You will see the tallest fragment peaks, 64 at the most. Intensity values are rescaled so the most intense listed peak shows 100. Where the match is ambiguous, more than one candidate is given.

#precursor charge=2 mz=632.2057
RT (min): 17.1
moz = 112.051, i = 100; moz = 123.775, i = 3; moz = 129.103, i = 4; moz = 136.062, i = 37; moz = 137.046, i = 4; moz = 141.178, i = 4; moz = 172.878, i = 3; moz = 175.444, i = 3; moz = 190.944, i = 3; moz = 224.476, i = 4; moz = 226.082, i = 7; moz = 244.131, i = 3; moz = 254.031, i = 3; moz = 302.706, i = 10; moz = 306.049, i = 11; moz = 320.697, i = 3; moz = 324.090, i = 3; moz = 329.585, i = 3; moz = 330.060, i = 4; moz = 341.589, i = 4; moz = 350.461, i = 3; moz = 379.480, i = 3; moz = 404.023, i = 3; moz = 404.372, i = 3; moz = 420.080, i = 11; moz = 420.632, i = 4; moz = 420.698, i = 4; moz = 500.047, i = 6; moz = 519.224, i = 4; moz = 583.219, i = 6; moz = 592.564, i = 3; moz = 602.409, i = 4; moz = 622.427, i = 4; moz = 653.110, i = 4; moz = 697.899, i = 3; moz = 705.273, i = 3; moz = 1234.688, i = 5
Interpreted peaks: no assignments
Best hit: unknown
Observed mass: 1262.397 Da

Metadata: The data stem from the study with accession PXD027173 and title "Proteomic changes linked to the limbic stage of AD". The sample under study is from Homo sapiens. Conditions of this sample: material: brain tissue, CA1 field of hippocampus; clinical group: Alzheimer's disease (Braak stage III-IV); extract: Fe(III)-IMAC phosphopeptide enrichment. Digested with trypsin. Acquired on Q Exactive HF with HCD.